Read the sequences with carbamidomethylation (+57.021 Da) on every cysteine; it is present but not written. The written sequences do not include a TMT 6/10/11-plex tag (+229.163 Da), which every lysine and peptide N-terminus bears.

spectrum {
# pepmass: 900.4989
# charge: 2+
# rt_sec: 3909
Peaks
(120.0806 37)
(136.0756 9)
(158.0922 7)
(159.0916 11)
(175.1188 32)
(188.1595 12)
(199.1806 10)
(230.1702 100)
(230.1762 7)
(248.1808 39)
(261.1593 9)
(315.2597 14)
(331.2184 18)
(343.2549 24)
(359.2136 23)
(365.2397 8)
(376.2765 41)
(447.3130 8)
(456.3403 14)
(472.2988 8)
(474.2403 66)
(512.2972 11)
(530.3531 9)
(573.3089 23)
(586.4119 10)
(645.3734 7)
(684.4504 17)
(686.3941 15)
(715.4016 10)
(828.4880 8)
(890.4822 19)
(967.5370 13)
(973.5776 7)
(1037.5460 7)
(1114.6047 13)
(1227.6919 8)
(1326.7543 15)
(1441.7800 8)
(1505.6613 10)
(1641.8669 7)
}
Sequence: EDVLFGFTNFLLR (99%)
Theoretical neutral mass: 1798.9821 Da; Explained intensity: 59%; Backbone bonds with an ion: 8 of 12; Source protein: Furry-like protein (Fry, C0IXW6); Protein positions: 660-672; Protein's organism: Rattus norvegicus; Precursor neutral mass: 1798.983 Da; Residues the ladder does not order: T8-L12
Fragment annotation: Imm-F at 120.08, y1-17 at 158.09, y1 at 175.12, intact tag at 230.17, int LF at 261.16, a1 at 331.22, b1 at 359.21, b2 at 474.24, b3 at 573.31, y5-17 at 645.37, b4 at 686.39, b6 at 890.48, y8 at 967.54, b7 at 1037.55, y9 at 1114.60, y10 at 1227.69, y11 at 1326.75, y12 at 1441.78

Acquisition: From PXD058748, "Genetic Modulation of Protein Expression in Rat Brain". Organism: Rattus norvegicus. The sample: material: whole brain. Peptides were produced with trypsin as the protease. For these measurements the instrument was Orbitrap Fusion and fragmentation was done by HCD.